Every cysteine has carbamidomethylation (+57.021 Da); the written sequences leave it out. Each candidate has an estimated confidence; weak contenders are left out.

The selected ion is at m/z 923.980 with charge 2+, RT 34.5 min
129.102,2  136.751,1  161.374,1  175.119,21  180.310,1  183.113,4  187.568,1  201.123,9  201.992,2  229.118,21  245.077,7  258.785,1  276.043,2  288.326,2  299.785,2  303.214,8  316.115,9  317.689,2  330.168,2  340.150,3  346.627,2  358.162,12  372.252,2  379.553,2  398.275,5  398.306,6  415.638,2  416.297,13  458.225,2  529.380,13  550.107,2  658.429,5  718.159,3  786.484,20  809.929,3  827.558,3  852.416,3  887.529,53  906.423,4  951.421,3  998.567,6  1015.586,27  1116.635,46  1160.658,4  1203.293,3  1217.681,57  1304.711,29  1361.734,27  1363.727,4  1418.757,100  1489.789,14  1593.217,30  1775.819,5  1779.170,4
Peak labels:
175.119  y1
303.214  y2
416.297  y3
529.380  y4
658.429  y5
786.484  y6
887.529  y7
1015.586  y8
1116.635  y9
1217.681  y10
1304.711  y11
1361.734  y12
1418.757  y13
1489.789  y14
809.929  y15^2
229.118  b2
358.162  b3
998.567  y8-NH3
340.150  b3-H2O
201.123  a2
330.168  a3
245.077  internal DE
316.115  internal DEA
Rank 1: LDEAGGSTTQTQELLKR, near certain, 99%
Formula: C76H131N23O30
Calculated mass: 1845.9432 Da
Intensity explained: 82%
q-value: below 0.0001
Precursor neutral mass: 1845.945 Da
Stretches of unproven order: L1-D2

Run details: The specimen is from Schistosoma mansoni. Sample details: material: esophageal fragment; time: adult, 45 days after mouse infection. Enzyme: trypsin.